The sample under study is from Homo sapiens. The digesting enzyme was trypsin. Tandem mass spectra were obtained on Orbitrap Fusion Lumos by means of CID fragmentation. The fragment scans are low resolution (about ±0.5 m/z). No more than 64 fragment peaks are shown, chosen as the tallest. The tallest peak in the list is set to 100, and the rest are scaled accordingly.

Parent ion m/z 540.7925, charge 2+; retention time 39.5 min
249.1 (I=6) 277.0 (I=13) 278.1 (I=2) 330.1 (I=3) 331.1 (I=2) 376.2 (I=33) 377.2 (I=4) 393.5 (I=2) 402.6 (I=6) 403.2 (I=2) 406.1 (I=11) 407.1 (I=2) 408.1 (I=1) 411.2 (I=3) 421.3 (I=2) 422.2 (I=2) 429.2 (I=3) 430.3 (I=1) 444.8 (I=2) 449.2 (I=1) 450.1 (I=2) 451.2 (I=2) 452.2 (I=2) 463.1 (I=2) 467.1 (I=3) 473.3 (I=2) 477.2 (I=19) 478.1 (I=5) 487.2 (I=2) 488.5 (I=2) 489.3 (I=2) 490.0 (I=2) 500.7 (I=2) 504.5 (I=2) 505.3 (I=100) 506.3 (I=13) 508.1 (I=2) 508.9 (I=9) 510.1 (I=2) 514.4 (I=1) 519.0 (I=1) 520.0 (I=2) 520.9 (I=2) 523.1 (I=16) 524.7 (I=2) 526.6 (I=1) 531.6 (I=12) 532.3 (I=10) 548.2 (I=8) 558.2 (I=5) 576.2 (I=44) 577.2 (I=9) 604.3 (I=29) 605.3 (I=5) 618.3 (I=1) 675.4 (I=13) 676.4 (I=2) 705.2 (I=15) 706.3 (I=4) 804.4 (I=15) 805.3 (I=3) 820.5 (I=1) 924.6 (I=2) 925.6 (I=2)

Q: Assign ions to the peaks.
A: 376.2 (y1), 505.3 (y2), 604.3 (y3), 675.4 (y4), 804.4 (y5), 402.6 (y5^2), 277.0 (b2), 406.1 (b3), 477.2 (b4), 576.2 (b5), 705.2 (b6), 487.2 (y2-H2O), 558.2 (b5-H2O), 249.1 (a2), 548.2 (a5), 531.6 (prec-H2O^2), 377.2 (y1 13C), 407.1 (b3 13C), 478.1 (b4 13C), 506.3 (y2 13C), 577.2 (b5 13C), 605.3 (y3 13C), 676.4 (y4 13C), 706.3 (b6 13C), 805.3 (y5 13C)

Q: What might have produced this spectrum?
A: FEEAVEK[TMT6plex], 99%

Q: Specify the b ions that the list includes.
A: b2, b3, b4, b5 and b6.